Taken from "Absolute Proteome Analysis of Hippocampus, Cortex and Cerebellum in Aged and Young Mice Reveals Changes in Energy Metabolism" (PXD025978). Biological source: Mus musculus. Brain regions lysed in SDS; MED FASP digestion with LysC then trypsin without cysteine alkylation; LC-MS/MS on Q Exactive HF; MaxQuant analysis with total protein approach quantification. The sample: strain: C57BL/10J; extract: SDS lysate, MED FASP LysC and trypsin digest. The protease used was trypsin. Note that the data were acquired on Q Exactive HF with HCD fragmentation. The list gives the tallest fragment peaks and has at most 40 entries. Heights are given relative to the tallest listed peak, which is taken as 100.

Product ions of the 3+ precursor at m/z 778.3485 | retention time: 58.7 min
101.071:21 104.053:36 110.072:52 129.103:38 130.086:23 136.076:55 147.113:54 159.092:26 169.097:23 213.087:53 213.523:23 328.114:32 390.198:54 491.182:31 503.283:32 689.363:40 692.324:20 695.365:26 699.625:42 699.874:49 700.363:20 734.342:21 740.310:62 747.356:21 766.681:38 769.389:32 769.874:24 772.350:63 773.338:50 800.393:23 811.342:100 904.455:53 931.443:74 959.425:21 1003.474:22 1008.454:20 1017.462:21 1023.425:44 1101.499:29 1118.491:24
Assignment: RYTM(ox)GDAPDYDQSQWLNEK
ID confidence: 90%
Modified residues: oxidation on M4
Elemental formula: C100H145N27O36S
Precursor error: +7.3 ppm
From protein: Glutathione S-transferase Mu 7 (Gstm7, Q80W21)
Location: 32-50
Species: Mus musculus
Observed mass: 2332.024 Da
Stretches of unproven order: R1-D6, P8-D9, Y10-Q12, S13-Q14, N17-E18
Assignments: 101.071 (imm(Q)), 104.053 (imm(M)), 129.103 (y1-H2O), 130.086 (y1-NH3), 136.076 (imm(Y)), 147.113 (y1), 159.092 (imm(W)), 169.097 (int AP), 213.087 (int PD), 390.198 (y3), 503.283 (y4), 689.363 (y5), 740.310 (b6), 800.393 (y6-NH3), 811.342 (b7), 904.455 (y7), 959.425 (b9-CH4SO), 1023.425 (b9)